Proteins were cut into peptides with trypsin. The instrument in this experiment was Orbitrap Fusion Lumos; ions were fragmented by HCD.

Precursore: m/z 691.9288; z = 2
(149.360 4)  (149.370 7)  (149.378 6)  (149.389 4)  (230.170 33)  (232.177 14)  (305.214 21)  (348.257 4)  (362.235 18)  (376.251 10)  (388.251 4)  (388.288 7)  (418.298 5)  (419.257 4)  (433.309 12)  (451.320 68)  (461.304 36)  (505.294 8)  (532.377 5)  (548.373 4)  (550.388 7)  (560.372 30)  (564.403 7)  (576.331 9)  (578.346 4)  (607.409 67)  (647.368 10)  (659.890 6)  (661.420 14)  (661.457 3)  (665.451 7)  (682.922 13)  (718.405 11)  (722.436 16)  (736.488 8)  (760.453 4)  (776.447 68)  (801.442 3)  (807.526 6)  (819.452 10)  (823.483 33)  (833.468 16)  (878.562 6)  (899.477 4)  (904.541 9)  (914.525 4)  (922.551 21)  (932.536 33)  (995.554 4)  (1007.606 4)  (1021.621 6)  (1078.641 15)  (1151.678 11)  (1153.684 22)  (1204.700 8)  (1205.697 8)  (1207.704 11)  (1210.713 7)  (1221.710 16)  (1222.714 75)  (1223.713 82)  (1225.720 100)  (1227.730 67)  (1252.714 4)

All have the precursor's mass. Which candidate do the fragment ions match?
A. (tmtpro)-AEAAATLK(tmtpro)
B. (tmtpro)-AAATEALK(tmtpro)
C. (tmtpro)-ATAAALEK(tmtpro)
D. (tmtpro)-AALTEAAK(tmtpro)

(A)

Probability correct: 99%
Peak labels: 451.320 y1; 564.403 y2; 665.451 y3; 736.488 y4; 807.526 y5; 878.562 y6; 1007.606 y7; 376.251 b1; 505.294 b2; 576.331 b3; 647.368 b4; 718.405 b5; 819.452 b6; 932.536 b7; 433.309 y1-H2O; 801.442 b6-H2O; 914.525 b7-H2O; 348.257 a1; 904.541 a7; 682.922 precursor-H2O 2+; 305.214 cleaved tag